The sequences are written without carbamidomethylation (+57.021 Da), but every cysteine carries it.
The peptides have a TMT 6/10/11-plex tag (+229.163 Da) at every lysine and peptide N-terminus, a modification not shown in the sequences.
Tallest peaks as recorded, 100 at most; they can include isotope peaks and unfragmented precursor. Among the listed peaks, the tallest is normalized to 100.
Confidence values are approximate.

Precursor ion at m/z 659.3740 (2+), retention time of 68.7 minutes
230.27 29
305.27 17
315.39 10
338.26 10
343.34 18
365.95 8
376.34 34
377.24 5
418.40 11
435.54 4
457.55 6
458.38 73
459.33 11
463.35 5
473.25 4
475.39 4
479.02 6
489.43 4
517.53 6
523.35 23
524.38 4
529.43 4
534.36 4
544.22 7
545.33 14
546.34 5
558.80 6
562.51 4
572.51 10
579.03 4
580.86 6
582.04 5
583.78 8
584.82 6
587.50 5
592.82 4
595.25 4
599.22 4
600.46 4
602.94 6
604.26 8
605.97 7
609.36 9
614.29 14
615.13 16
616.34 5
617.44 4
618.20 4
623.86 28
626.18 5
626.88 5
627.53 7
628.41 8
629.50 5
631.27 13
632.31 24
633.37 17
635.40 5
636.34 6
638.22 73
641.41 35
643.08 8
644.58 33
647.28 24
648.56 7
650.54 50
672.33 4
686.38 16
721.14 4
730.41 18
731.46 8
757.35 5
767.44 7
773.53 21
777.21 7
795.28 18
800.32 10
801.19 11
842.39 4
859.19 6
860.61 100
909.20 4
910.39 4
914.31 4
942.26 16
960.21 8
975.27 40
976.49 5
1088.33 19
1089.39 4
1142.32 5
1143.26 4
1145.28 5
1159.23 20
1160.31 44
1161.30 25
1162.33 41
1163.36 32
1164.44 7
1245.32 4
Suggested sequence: LDSSYFK, 0.99
Modified residues: only the fixed ones; Calculated monoisotopic mass: 1316.7382 Da; Error: -3.6 ppm; Backbone bonds with an ion: 6 of 6; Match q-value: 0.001; Taxon: Homo sapiens; Observed mass: 1316.733 Da
Assigned peaks: 376.34 -> y1; 523.35 -> y2; 686.38 -> y3; 773.53 -> y4; 860.61 -> y5; 975.27 -> y6; 343.34 -> b1; 458.38 -> b2; 545.33 -> b3; 632.31 -> b4; 795.28 -> b5; 614.29 -> b4-H2O; 315.39 -> a1; 517.53 -> a3; 650.54 -> precursor-H2O++; 377.24 -> y1 M+1; 459.33 -> b2 M+1; 524.38 -> y2 M+1; 546.34 -> b3 M+1

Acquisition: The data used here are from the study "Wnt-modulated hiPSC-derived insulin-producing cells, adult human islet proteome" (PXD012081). Species: Homo sapiens. Cleavage enzyme: trypsin. Spectra were recorded on Orbitrap Fusion using CID fragmentation. Expect fragment mass errors of up to 0.5 m/z.